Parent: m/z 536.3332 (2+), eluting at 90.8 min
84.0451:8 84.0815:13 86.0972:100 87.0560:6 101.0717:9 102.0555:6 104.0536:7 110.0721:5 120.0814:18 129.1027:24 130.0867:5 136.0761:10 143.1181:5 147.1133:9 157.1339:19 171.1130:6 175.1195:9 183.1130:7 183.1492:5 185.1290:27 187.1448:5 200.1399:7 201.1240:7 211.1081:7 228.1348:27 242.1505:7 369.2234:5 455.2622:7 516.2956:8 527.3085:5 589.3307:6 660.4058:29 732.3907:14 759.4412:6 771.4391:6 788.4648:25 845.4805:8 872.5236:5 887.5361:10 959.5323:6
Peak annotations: y1 (175.1195), y6 (660.4058), y7 (788.4648), y8 (887.5361), b2 (185.1290), y7-NH3 (771.4391), a2 (157.1339), int(AV-CO) (143.1181), int(AV) (171.1130), int(VQ-CO) (200.1399), int(VQ) (228.1348), imm Q-NH3 (84.0451), imm L/I (86.0972), imm Q (101.0717)
Leading candidate: LAVQSTALLR
Match probability: 90%
Not ruled out: nothing close
Formula: C47H86N14O14; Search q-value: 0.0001; Protein match: Ubiquitin carboxyl-terminal hydrolase 40 (Usp40, Q8BWR4); Location: 1013-1022; Organism: Mus musculus; Order taken from the database: L1-A2, S5-L9

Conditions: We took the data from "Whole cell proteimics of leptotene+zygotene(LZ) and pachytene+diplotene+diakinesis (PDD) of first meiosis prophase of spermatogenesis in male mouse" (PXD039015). The sample originates from Mus musculus. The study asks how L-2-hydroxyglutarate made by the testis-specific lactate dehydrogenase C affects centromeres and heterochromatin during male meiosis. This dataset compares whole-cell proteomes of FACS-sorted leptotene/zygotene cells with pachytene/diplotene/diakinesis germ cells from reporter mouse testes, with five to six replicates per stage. The protease used was trypsin. MS instrument: Q Exactive Plus | fragmentation: HCD.